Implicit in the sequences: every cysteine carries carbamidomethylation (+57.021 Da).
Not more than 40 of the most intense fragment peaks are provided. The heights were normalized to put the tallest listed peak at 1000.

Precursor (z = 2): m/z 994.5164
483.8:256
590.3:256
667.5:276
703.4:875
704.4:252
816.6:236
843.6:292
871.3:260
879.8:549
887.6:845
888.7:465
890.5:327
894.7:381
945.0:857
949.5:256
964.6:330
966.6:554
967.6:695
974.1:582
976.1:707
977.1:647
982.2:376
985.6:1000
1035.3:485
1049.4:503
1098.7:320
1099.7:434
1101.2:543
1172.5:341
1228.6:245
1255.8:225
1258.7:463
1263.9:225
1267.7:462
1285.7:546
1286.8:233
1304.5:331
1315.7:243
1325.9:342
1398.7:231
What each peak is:
m/z 590.3: y5
m/z 703.4: y6
m/z 704.4: y6+i
m/z 816.6: y7
m/z 871.3: b8-H2O
m/z 887.6: y8
m/z 888.7: y8+i
m/z 945.0: y17²⁺
m/z 985.6: p-H2O²⁺
m/z 1099.7: y10
m/z 1228.6: y11
m/z 1267.7: b12-H2O
m/z 1285.7: b12
m/z 1286.8: b12+i
m/z 1315.7: y12
m/z 1398.7: b13
Ranking:
#1 VSELEDSEVIAILNDVSR | 0.90
PTMs: none | Formula: C84H142N22O33 | Matched intensity: 43% | Bond coverage: 8 of 17 | From protein: Armadillo-like repeats domain-containing protein (KP509_03G050800, A0A8T2V3Y4) | Observed mass: 1987.018 Da

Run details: Species of origin: Ceratopteris richardii. Sample conditions: run type: fraction series; material: frond extract; extract: native extract, size exclusion chromatography. Peptides were generated by digestion with trypsin. Recorded on Orbitrap Fusion. Fragment masses are of low resolution, good to about 0.5 m/z.